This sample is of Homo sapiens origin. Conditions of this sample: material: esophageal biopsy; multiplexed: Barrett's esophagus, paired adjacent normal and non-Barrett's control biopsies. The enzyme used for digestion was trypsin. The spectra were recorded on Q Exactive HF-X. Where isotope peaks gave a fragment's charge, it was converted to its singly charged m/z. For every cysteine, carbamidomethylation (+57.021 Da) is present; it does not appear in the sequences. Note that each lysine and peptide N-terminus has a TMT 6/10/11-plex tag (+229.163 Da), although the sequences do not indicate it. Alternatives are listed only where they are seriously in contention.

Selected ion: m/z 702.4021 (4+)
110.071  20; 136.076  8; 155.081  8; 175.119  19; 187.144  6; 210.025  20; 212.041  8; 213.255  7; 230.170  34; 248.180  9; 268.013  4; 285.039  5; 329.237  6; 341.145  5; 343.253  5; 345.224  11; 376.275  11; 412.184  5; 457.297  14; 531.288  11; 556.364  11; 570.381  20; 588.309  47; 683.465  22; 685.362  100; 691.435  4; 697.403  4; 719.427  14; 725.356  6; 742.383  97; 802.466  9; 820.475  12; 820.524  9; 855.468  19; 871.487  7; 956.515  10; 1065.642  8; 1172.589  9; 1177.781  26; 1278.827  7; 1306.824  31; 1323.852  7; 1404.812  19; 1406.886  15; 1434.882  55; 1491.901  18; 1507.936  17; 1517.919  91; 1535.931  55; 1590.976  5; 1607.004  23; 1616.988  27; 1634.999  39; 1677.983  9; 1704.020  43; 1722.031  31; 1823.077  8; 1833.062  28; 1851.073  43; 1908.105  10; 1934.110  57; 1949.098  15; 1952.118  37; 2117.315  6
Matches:
* VQLLHKEQTVSETLGPGGEAVR	firm, 99%
Error: +1.4 ppm; Intensity explained: 82%; Taxon: Homo sapiens; Order not shown by the fragments: G18-E19, A20-V21
Assigned peaks: 685.362 y7+; 742.383 y8+; 1517.919 b9-H2O+; 1934.110 b13-H2O+; 1434.882 b8+; 1535.931 b9+; 588.309 y6+; 1851.073 b12+; 1704.020 b11-H2O+; 1634.999 b10+; 1952.118 b13+; 230.170 tag ion; 1306.824 b7+; 1722.031 b11+; 1833.062 b12-H2O+; 1616.988 b10-H2O+; 1177.781 b6+; 1607.004 a10+; 683.465 b4+; 570.381 b3+; 110.071 imm. H; 175.119 y1+; 855.468 y9+; 1507.936 a9+; 1406.886 a8+; 457.297 b2+; 345.224 y3+; 531.288 y5+; 956.515 y10+; 1172.589 y12+; 820.524 b5+; 1823.077 a12+; 155.081 int GP; 1278.827 a7+; 725.356 y8-NH3+; 329.237 b1+; 341.145 int PGGE; 412.184 int PGGEA